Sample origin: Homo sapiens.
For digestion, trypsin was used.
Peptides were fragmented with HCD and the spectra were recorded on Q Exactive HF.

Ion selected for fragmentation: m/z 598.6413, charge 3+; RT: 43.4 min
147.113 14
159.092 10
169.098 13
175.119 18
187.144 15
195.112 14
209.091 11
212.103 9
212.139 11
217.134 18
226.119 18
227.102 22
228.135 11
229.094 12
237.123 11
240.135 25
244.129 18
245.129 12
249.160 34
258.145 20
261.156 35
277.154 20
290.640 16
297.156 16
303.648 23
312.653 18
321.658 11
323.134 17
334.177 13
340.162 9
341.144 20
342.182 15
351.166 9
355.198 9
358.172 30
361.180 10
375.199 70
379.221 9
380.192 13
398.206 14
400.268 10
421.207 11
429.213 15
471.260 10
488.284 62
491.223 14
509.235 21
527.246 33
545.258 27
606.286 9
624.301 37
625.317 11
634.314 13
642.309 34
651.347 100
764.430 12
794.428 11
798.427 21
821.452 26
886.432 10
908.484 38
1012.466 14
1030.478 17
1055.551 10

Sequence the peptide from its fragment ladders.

The 3+ precursor at m/z 598.6413 corresponds to a neutral mass of 1792.902 Da.

Beginning at water plus a proton (19.018), read the y ions from the C-terminus:
y1 147.113: +128.095 = K
y2 261.156: +114.043 = N
y3 375.199: +114.043 = N
y4 488.284: +113.085 = L/I
y5 651.347: +163.063 = Y
y6 764.430: +113.083 = L/I
y7 821.452: +57.022 = G
y8 908.484: +87.032 = S
y9 1055.551: +147.067 = F
From: last y ion; to: whole peptide (MH+); difference: 738.36 = a gap that this step does not resolve

b ions in order from the N-terminus, measured from a proton (1.007):
b2 258.145: +257.138 = a gap that may be E + K, or R + T (this step gives no order)
b? 545.258: +287.113 = a gap that may be T + W (this step gives no order)
b? 642.309: +97.051 = P
b? 886.432: +244.123 = a gap that may be F + P, or L/I + M (this step gives no order)
b? 1030.478: +144.046 = a gap that may be G + S (this step gives no order)

Across the two ladders, b 642.309 to the complement of y 1055.551: 97.06 = P

That gives <257.138><287.113>PPFSGLYLNNK; these steps do not settle the rest. Leu and Ile weigh the same, so both are written L.

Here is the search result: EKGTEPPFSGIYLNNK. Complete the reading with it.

- EK: calculated 257.138, observed 257.138
- GTE: calculated 287.112, observed 287.113
Total: 1792.900 Da calculated, 1792.902 Da from the precursor.

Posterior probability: 0.99
Fragment annotation: y1 at 147.113, int(PP) at 195.112, int(EP-H2O) at 209.091, int(PF-CO) at 217.134, int(EP) at 227.102, int(LN) at 228.135, int(NN) at 229.094, b2-H2O at 240.135, y2-NH3 at 244.129, int(PF) at 245.129, int(IY-CO) at 249.160, b2 at 258.145, y2 at 261.156, int(IY) at 277.154, b3-H2O at 297.156, b6-H2O++ at 312.653, b6++ at 321.658, int(GIY) at 334.177, int(PPF) at 342.182, y3-NH3 at 358.172, b7-H2O++ at 361.180, y3 at 375.199, b4-H2O at 398.206, int(SGIY) at 421.207, int(PPFS) at 429.213, y4-NH3 at 471.260, y4 at 488.284, b5-H2O at 527.246, b5 at 545.258, b6-H2O at 624.301, y5-NH3 at 634.314, b6 at 642.309, y5 at 651.347, y6 at 764.430, y7 at 821.452, b8 at 886.432, y8 at 908.484, b10-H2O at 1012.466, b10 at 1030.478, y9 at 1055.551